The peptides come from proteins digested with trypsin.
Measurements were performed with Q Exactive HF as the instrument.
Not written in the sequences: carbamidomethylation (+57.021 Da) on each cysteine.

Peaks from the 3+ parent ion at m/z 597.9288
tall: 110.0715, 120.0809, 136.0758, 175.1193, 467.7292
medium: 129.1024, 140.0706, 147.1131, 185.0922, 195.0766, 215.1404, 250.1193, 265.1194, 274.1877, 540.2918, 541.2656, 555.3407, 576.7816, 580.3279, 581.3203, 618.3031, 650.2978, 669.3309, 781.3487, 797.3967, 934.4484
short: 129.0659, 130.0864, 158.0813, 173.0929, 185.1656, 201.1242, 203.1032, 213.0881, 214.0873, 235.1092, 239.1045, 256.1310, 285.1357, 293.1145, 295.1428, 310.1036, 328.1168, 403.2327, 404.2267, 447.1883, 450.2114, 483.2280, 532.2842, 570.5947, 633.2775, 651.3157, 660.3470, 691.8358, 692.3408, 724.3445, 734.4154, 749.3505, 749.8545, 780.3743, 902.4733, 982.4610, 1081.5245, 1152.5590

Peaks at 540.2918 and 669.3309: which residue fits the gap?
Here the gap is 129.0391, a match for glutamate (E) with its residue mass of 129.0426.

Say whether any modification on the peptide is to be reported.
Yes. To be listed: oxidation on M5.

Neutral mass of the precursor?
The calculation (m/z − 1.00728) × 3 returns 1790.765 Da.

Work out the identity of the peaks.
175.1193 (y1 +R), 274.1877 (y2 +V), 403.2327 (y3 +E), 540.2918 (y4 +H), 669.3309 (y5 +E), 797.3967 (y6 +Q), 934.4484 (y7 +H), 467.7292 (y7^2), 1081.5245 (y8 +F), 541.2656 (y8^2), 1152.5590 (y9 +A), 576.7816 (y9^2), 650.2978 (y10^2 +M(+15.99)), 781.3487 (y12^2 +DF), 651.3157 (y5-H2O), 780.3743 (y6-NH3), 618.3031 (y10-CH4SO^2), 749.3505 (y12-CH4SO^2), 213.0881 (b2-H2O), 328.1168 (b3-H2O), 203.1032 (a2), 285.1357 (int(FH)), 110.0715 (Imm-H), 120.0809 (Imm-F), 749.8545 (y12-CH4SO^2 isotope)

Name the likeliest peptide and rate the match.
ETDFM(+15.99)AFHQEHEVR (very high)